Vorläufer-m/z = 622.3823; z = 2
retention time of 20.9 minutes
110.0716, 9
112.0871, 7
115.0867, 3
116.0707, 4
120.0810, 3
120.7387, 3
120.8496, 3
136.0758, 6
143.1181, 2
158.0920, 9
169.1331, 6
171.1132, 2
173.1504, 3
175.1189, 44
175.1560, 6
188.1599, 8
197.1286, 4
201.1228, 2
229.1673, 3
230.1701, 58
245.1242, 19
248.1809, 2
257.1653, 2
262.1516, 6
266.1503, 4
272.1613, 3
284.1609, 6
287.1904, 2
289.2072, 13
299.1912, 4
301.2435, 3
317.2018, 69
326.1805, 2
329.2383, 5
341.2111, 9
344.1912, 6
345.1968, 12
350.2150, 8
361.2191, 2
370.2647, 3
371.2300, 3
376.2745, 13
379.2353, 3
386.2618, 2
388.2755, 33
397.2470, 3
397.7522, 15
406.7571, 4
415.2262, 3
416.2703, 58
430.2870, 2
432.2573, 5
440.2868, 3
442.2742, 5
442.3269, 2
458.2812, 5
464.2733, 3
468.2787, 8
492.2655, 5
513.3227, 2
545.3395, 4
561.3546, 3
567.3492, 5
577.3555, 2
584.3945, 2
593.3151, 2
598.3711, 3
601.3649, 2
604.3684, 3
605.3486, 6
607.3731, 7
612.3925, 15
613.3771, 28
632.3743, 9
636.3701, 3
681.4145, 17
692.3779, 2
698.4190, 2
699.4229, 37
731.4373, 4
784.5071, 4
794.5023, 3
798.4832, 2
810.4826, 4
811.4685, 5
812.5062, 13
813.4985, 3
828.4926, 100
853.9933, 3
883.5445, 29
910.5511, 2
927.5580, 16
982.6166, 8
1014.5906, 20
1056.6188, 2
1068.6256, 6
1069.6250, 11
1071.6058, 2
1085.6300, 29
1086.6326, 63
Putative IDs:
1. (tmt)-SVPVSIAVSR - very high
Modified residues: a TMT 6/10/11-plex tag on the N-terminus | Formula: C52[13C]4H99N14[15N]O16 | Matched intensity: 67% | Bond coverage: 9 of 9 | Measured neutral mass: 1242.750 Da | Order not fixed by the main ion series: none
Peak assignments:
112.0871 imm(R-NH3)
143.1181 internal AV-CO
158.0920 y1-NH3
169.1331 internal VP-CO
171.1132 internal AV
175.1189 y1
197.1286 internal VP
201.1228 internal SI
230.1701 intact tag
245.1242 y2-NH3
262.1516 y2
266.1503 internal PVS-H2O
272.1613 internal SIA
284.1609 internal PVS
289.2072 a1
317.2018 b1
344.1912 y3-NH3
361.2191 y3
371.2300 internal VSIA
388.2755 a2
397.2470 internal PVSI
415.2262 y4-NH3
416.2703 b2
432.2573 y4
468.2787 internal PVSIA
513.3227 b3
545.3395 y5
567.3492 internal PVSIAV
584.3945 a4
612.3925 b4
613.3771 precursor-H2O 2+
632.3743 y6
681.4145 b5-H2O
699.4229 b5
731.4373 y7
784.5071 a6
794.5023 b6-H2O
810.4826 y8-H2O
811.4685 y8-NH3
812.5062 b6
828.4926 y8
883.5445 b7
927.5580 y9
982.6166 b8

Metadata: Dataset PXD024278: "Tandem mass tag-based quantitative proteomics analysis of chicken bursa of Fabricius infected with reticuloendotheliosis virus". Species: Gallus gallus. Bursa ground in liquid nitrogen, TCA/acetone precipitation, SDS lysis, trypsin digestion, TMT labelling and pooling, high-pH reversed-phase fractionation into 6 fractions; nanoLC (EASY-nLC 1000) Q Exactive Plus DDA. Sample details: strain: specific-pathogen-free chicken; material: bursa of Fabricius; fraction: 5. Protease: trypsin. The instrument in this experiment was Q Exactive Plus; ions were fragmented by HCD.